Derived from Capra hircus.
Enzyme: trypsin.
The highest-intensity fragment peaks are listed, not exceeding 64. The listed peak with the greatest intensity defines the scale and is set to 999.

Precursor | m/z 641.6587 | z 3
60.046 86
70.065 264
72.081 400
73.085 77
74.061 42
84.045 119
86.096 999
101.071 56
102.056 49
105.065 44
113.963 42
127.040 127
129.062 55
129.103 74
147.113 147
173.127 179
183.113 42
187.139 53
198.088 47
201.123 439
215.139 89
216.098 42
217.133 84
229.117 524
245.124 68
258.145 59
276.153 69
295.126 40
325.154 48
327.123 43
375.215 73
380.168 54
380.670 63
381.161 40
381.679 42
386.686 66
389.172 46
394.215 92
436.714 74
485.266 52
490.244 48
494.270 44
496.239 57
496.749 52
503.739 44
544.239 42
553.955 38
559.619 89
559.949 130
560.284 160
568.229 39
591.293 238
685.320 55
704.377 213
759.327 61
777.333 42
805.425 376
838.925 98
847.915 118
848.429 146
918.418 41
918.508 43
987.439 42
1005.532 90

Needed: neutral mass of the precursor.
The expression (m/z − 1.00728) × 3 evaluates to 1921.954 Da.

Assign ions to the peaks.
86.096 imm L/I, 229.117 b2, 201.123 a2, 72.081 imm V, 805.425 y7, 70.065 imm P, 591.293 y5, 704.377 y6, 147.113 y1, 84.045 imm E-H2O, 847.915 y15²⁺, 838.925 y15-H2O²⁺, 394.215 y7-H2O²⁺, 1005.532 y9, 215.139 internal LT, 73.085 imm V 13C, 129.103 y1-H2O, 375.215 y3, 276.153 y2, 258.145 y2-H2O, 101.071 imm Q, 685.320 b6-H2O, 490.244 y4, 494.270 y9-H2O²⁺, 918.508 y8, 216.098 internal SQ, 74.061 y1²⁺, 987.439 b9-H2O, 918.418 b8

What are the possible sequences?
{"VEPFTESQSLTLTDVEK": "very strong"}

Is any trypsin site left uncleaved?
It has none.

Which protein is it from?
Beta-casein (CSN2, P33048), residues 131 to 147; it is shared, with other genes numbering 11.

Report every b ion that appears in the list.
b2 and b8.

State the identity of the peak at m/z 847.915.
Ion: y15²⁺. m/z: 847.915. Corresponds to the last 15 residues (PFTESQSLTLTDVEK), charge 2+.